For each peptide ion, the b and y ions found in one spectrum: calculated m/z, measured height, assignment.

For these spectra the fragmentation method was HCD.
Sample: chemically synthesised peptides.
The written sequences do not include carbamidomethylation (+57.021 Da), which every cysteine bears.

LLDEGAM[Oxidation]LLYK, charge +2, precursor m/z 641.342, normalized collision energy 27
m/z 147.113, Int. 8 (y1)
m/z 227.175, Int. 50 (b2)
m/z 310.176, Int. 19 (y2)
m/z 342.202, Int. 26 (b3)
m/z 377.712, Int. 1 (y6++)
m/z 406.223, Int. 1 (y7++)
m/z 423.260, Int. 8 (y3)
m/z 470.744, Int. 2 (y8++)
m/z 471.245, Int. 5 (b4)
m/z 528.258, Int. 4 (y9++)
m/z 528.266, Int. 4 (b5)
m/z 536.344, Int. 6 (y4)
m/z 584.800, Int. 7 (y10++)
m/z 599.304, Int. 1 (b6)
m/z 683.380, Int. 7 (y5)
m/z 746.339, Int. 6 (b7)
m/z 754.417, Int. 7 (y6)
m/z 811.438, Int. 36 (y7)
m/z 859.423, Int. 3 (b8)
m/z 940.481, Int. 21 (y8)
m/z 972.507, Int. 2 (b9)
m/z 1055.508, Int. 100 (y9)
m/z 1135.570, Int. 1 (b10)
m/z 1168.592, Int. 12 (y10)

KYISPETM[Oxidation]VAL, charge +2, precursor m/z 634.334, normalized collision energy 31
m/z 132.102, Int. 27 (y1)
m/z 203.139, Int. 46 (y2)
m/z 292.166, Int. 4 (b2)
m/z 405.250, Int. 22 (b3)
m/z 410.216, Int. 4 (b7++)
m/z 483.734, Int. 16 (b8++)
m/z 492.282, Int. 25 (b4)
m/z 533.268, Int. 6 (b9++)
m/z 718.377, Int. 17 (b6)
m/z 776.386, Int. 7 (y7)
m/z 819.425, Int. 22 (b7)
m/z 966.460, Int. 100 (b8)
m/z 1065.529, Int. 37 (b9)
m/z 1136.566, Int. 13 (b10)

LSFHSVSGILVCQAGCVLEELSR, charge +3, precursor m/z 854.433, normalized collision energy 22
m/z 175.119, Int. 15 (y1)
m/z 201.123, Int. 2 (b2)
m/z 262.151, Int. 43 (y2)
m/z 375.235, Int. 23 (y3)
m/z 464.748, Int. 4 (b9++)
m/z 503.255, Int. 11 (y8++)
m/z 504.278, Int. 31 (y4)
m/z 521.290, Int. 28 (b10++)
m/z 531.766, Int. 4 (y9++)
m/z 567.285, Int. 11 (y10++)
m/z 570.824, Int. 28 (b11++)
m/z 572.283, Int. 3 (b5)
m/z 631.314, Int. 14 (y11++)
m/z 633.320, Int. 43 (y5)
m/z 650.840, Int. 13 (b12++)
m/z 671.351, Int. 3 (b6)
m/z 711.329, Int. 53 (y12++)
m/z 714.869, Int. 36 (b13++)
m/z 746.404, Int. 63 (y6)
m/z 750.387, Int. 89 (b14++)
m/z 758.383, Int. 3 (b7)
m/z 760.863, Int. 25 (y13++)
m/z 778.898, Int. 18 (b15++)
m/z 815.405, Int. 4 (b8)
m/z 817.405, Int. 18 (y14++)
m/z 845.473, Int. 37 (y7)
m/z 858.913, Int. 25 (b16++)
m/z 908.448, Int. 24 (b17++)
m/z 928.489, Int. 37 (b9)
m/z 964.990, Int. 20 (b18++)
m/z 1005.503, Int. 21 (y8)
m/z 1029.511, Int. 14 (b19++)
m/z 1041.573, Int. 45 (b10)
m/z 1062.525, Int. 100 (y9)
m/z 1094.032, Int. 16 (b20++)
m/z 1133.562, Int. 42 (y10)
m/z 1140.641, Int. 56 (b11)
m/z 1150.574, Int. 10 (b21++)
m/z 1261.620, Int. 18 (y11)
m/z 1300.672, Int. 9 (b12)
m/z 1421.651, Int. 19 (y12)
m/z 1428.730, Int. 5 (b13)
m/z 1499.767, Int. 4 (b14)
m/z 1520.720, Int. 3 (y13)

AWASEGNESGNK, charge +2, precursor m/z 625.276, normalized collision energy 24
m/z 147.113, Int. 4 (y1)
m/z 258.124, Int. 90 (b2)
m/z 318.177, Int. 3 (y3)
m/z 329.161, Int. 27 (b3)
m/z 405.209, Int. 4 (y4)
m/z 416.193, Int. 6 (b4)
m/z 496.718, Int. 11 (y10++)
m/z 534.252, Int. 3 (y5)
m/z 545.235, Int. 6 (b5)
m/z 589.757, Int. 15 (y11++)
m/z 602.257, Int. 4 (b6)
m/z 648.295, Int. 6 (y6)
m/z 705.316, Int. 34 (y7)
m/z 834.359, Int. 19 (y8)
m/z 921.391, Int. 65 (y9)
m/z 992.428, Int. 100 (y10)

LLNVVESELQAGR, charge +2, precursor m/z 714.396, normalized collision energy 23
m/z 175.119, Int. 14 (y1)
m/z 227.175, Int. 27 (b2)
m/z 232.140, Int. 12 (y2)
m/z 303.178, Int. 24 (y3)
m/z 341.218, Int. 57 (b3)
m/z 431.236, Int. 22 (y4)
m/z 440.287, Int. 62 (b4)
m/z 539.355, Int. 27 (b5)
m/z 544.320, Int. 22 (y5)
m/z 601.312, Int. 22 (y11++)
m/z 673.363, Int. 20 (y6)
m/z 760.395, Int. 50 (y7)
m/z 884.472, Int. 19 (b8)
m/z 889.437, Int. 94 (y8)
m/z 988.506, Int. 100 (y9)
m/z 1087.574, Int. 21 (y10)
m/z 1201.617, Int. 27 (y11)

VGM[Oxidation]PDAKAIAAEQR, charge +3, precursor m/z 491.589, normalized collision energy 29
m/z 157.097, Int. 13 (b2)
m/z 175.119, Int. 7 (y1)
m/z 287.651, Int. 1 (y5++)
m/z 303.178, Int. 9 (y2)
m/z 304.133, Int. 22 (b3)
m/z 432.220, Int. 12 (y3)
m/z 443.759, Int. 5 (y8++)
m/z 479.277, Int. 19 (y9++)
m/z 503.257, Int. 30 (y4)
m/z 536.791, Int. 6 (y10++)
m/z 574.294, Int. 65 (y5)
m/z 585.317, Int. 100 (y11++)
m/z 587.249, Int. 2 (b6)
m/z 649.824, Int. 2 (b13++)
m/z 658.835, Int. 10 (y12++)
m/z 687.346, Int. 64 (y13++)
m/z 758.416, Int. 42 (y7)
m/z 786.381, Int. 7 (b8)
m/z 886.510, Int. 8 (y8)
m/z 957.548, Int. 7 (y9)
m/z 1072.575, Int. 2 (y10)
m/z 1169.627, Int. 7 (y11)

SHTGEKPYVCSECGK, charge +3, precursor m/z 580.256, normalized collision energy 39
m/z 147.113, Int. 45 (y1)
m/z 204.134, Int. 35 (y2)
m/z 225.098, Int. 100 (b2)
m/z 326.146, Int. 14 (b3)
m/z 364.165, Int. 69 (y3)
m/z 493.208, Int. 13 (y4)
m/z 512.210, Int. 6 (b5)
m/z 580.240, Int. 36 (y5)
m/z 740.270, Int. 33 (y6)
m/z 839.339, Int. 23 (y7)
m/z 900.421, Int. 5 (b8)
m/z 1002.402, Int. 12 (y8)
m/z 1099.455, Int. 25 (y9)

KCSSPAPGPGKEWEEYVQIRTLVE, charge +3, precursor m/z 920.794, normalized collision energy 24
m/z 148.060, Int. 28 (y1)
m/z 247.129, Int. 28 (y2)
m/z 289.133, Int. 26 (b2)
m/z 376.165, Int. 8 (b3)
m/z 463.197, Int. 30 (b4)
m/z 534.269, Int. 7 (b11++)
m/z 598.790, Int. 40 (b12++)
m/z 617.362, Int. 48 (y5)
m/z 631.287, Int. 100 (b6)
m/z 691.830, Int. 22 (b13++)
m/z 728.340, Int. 5 (b7)
m/z 730.446, Int. 39 (y6)
m/z 756.351, Int. 50 (b14++)
m/z 785.361, Int. 25 (b8)
m/z 820.872, Int. 40 (b15++)
m/z 858.504, Int. 85 (y7)
m/z 882.414, Int. 9 (b9)
m/z 902.404, Int. 43 (b16++)
m/z 911.473, Int. 10 (y14++)
m/z 939.435, Int. 10 (b10)
m/z 951.938, Int. 40 (b17++)
m/z 957.573, Int. 54 (y8)
m/z 988.510, Int. 14 (y16++)
m/z 1015.967, Int. 13 (b18++)
m/z 1065.547, Int. 83 (y18++)
m/z 1067.530, Int. 8 (b11)
m/z 1072.510, Int. 11 (b19++)
m/z 1120.636, Int. 36 (y9)
m/z 1149.592, Int. 35 (y20++)
m/z 1193.108, Int. 14 (y21++)
m/z 1236.624, Int. 13 (y22++)
m/z 1249.679, Int. 22 (y10)
m/z 1378.721, Int. 8 (y11)

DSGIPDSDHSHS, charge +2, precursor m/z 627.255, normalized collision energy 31
m/z 203.066, Int. 3 (b2)
m/z 243.109, Int. 3 (y2)
m/z 260.088, Int. 29 (b3)
m/z 330.141, Int. 3 (y3)
m/z 335.133, Int. 1 (y6++)
m/z 373.172, Int. 6 (b4)
m/z 441.173, Int. 34 (y8++)
m/z 467.200, Int. 8 (y4)
m/z 497.715, Int. 1 (y9++)
m/z 582.227, Int. 2 (y5)
m/z 669.259, Int. 13 (y6)
m/z 784.286, Int. 6 (y7)
m/z 881.338, Int. 100 (y8)
m/z 994.422, Int. 1 (y9)
m/z 1051.444, Int. 1 (y10)

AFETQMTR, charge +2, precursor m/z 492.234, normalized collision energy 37
m/z 175.119, Int. 29 (y1)
m/z 219.113, Int. 42 (b2)
m/z 268.136, Int. 1 (y4++)
m/z 276.167, Int. 19 (y2)
m/z 318.660, Int. 1 (y5++)
m/z 348.155, Int. 3 (b3)
m/z 407.207, Int. 29 (y3)
m/z 449.203, Int. 1 (b4)
m/z 535.266, Int. 28 (y4)
m/z 636.313, Int. 91 (y5)
m/z 765.356, Int. 100 (y6)
m/z 912.424, Int. 5 (y7)

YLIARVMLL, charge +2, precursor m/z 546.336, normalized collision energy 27
m/z 132.102, Int. 10 (y1)
m/z 245.186, Int. 12 (y2)
m/z 277.155, Int. 39 (b2)
m/z 309.192, Int. 1 (b5++)
m/z 358.726, Int. 2 (b6++)
m/z 376.226, Int. 1 (y3)
m/z 390.239, Int. 3 (b3)
m/z 408.262, Int. 4 (y7++)
m/z 424.247, Int. 5 (b7++)
m/z 464.804, Int. 1 (y8++)
m/z 480.789, Int. 2 (b8++)
m/z 617.377, Int. 3 (b5)
m/z 631.396, Int. 5 (y5)
m/z 702.433, Int. 31 (y6)
m/z 716.445, Int. 6 (b6)
m/z 815.517, Int. 100 (y7)
m/z 847.486, Int. 31 (b7)
m/z 928.601, Int. 10 (y8)
m/z 960.570, Int. 17 (b8)

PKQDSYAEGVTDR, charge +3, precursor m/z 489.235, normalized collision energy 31
m/z 175.119, Int. 22 (y1)
m/z 226.155, Int. 7 (b2)
m/z 290.146, Int. 7 (y2)
m/z 354.214, Int. 3 (b3)
m/z 391.194, Int. 54 (y3)
m/z 395.690, Int. 3 (b7++)
m/z 460.211, Int. 4 (b8++)
m/z 469.241, Int. 10 (b4)
m/z 490.262, Int. 47 (y4)
m/z 538.256, Int. 5 (b10++)
m/z 547.283, Int. 100 (y5)
m/z 556.273, Int. 6 (b5)
m/z 676.326, Int. 50 (y6)
m/z 719.336, Int. 10 (b6)
m/z 747.363, Int. 24 (y7)
m/z 790.373, Int. 13 (b7)
m/z 976.437, Int. 7 (b9)